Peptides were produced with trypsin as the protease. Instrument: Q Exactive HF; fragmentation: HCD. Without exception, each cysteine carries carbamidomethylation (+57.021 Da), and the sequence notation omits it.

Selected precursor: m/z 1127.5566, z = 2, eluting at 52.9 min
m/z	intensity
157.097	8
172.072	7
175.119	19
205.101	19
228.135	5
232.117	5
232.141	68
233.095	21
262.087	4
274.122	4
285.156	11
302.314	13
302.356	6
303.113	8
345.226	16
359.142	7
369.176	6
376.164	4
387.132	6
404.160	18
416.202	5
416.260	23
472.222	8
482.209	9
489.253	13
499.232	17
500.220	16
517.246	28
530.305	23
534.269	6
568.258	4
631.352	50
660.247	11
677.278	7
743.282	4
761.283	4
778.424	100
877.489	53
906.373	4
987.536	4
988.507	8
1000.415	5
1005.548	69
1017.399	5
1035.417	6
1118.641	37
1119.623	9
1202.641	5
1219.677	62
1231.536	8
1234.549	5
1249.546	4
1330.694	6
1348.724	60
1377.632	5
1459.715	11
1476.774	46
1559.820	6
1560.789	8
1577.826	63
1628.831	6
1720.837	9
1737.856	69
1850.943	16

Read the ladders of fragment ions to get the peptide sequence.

A neutral mass of 2253.099 Da follows from the precursor at m/z 1127.5566 with charge 2+.

Reading from the C-terminal end, the y series starts at water plus a proton (19.018):
y1 175.119: +156.101 = R
y2 232.141: +57.022 = G
y3 345.226: +113.085 = L/I
y4 416.260: +71.034 = A
y5 530.305: +114.045 = N
y6 631.352: +101.047 = T
y7 778.424: +147.072 = F
y8 877.489: +99.065 = V
y9 1005.548: +128.059 = Q
y10 1118.641: +113.093 = L/I
y11 1219.677: +101.036 = T
y12 1348.724: +129.047 = E
y13 1476.774: +128.050 = Q
y14 1577.826: +101.052 = T
y15 1737.856: +160.030 = C(+57.02)
y16 1850.943: +113.087 = L/I
Taking the last y ion from MH+ leaves 403.16 = an unresolved gap

The b ions, taken from the N-terminus, build up from a proton (1.007):
b2 233.095: +232.088 = a gap that could be M + T
b4 404.160: +171.065 = a gap that could be G + N
b5 517.246: +113.086 = L/I
b6 677.278: +160.032 = C(+57.02)
b8 906.373: +229.095 = a gap that could be Q + T
b9 1035.417: +129.044 = E
b11 1249.546: +214.129 = a gap that could be L/I + T

Result: (232.088 Da)(171.065 Da)LCTQETLQVFTNALGR, incomplete where a mass is shown. L stands for leucine or isoleucine, which have the same mass.

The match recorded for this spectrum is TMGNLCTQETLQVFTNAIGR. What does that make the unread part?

Gap 232.088 -> TM (232.088)
Gap 171.065 -> GN (171.064)
Its calculated mass is 2253.088 Da, and the precursor gives 2253.099.

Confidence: 0.99
Labelled peaks: 175.119: y1, 232.141: y2, 345.226: y3, 416.260: y4, 530.305: y5, 631.352: y6, 778.424: y7, 877.489: y8, 1005.548: y9, 1118.641: y10, 1219.677: y11, 1348.724: y12, 1476.774: y13, 1577.826: y14, 1737.856: y15, 1850.943: y16, 233.095: b2, 404.160: b4, 517.246: b5, 677.278: b6, 906.373: b8, 1035.417: b9, 1249.546: b11, 987.536: y9-H2O, 1202.641: y11-NH3, 1559.820: y14-H2O, 1560.789: y14-NH3, 1720.837: y15-NH3, 387.132: b4-NH3, 499.232: b5-H2O, 500.220: b5-NH3, 660.247: b6-NH3, 1231.536: b11-H2O, 205.101: a2, 376.164: a4, 489.253: a5, 172.072: GN internal, 228.135: NL internal, 262.087: CT internal, 274.122: LC internal, 285.156: GNL internal, 303.113: MGN internal